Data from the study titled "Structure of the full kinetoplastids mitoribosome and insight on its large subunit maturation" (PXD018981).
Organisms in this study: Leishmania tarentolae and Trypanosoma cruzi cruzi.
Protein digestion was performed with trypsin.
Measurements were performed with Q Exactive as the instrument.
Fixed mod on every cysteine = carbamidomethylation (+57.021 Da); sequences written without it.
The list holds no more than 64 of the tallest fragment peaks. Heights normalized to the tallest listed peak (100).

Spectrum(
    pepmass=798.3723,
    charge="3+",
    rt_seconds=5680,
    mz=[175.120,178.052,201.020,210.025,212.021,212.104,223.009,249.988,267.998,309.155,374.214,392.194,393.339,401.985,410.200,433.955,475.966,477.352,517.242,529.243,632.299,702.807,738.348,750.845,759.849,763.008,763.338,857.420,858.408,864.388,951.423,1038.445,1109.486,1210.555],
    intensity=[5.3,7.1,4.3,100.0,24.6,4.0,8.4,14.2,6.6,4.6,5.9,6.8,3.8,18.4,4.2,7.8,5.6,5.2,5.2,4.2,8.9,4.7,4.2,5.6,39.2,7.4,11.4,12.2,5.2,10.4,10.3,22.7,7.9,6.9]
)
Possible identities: {"GTPYGAQSLPPNTASSTMEEAQR": 0.90}
Modifications: none
Calculated monoisotopic mass: 2392.0965 Da
Explained intensity: 42%
Bonds covered: 10 of 22
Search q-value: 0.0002
Measured neutral mass: 2392.095 Da
Residues the ladder does not order: G1-L9, P10-N12, A21-Q22
Assignments: y1 (175.12); int(PPN) (309.16); y3 (374.21); int(PYGAQ) (517.24); b6-H2O (529.24); y5 (632.30); y13-NH3^2+ (702.81); y14-H2O^2+ (750.85); y14^2+ (759.85); y6 (763.34); b9-H2O (857.42); b9-NH3 (858.41); y7 (864.39); y8 (951.42); y9 (1038.45); y10 (1109.49); y11 (1210.56)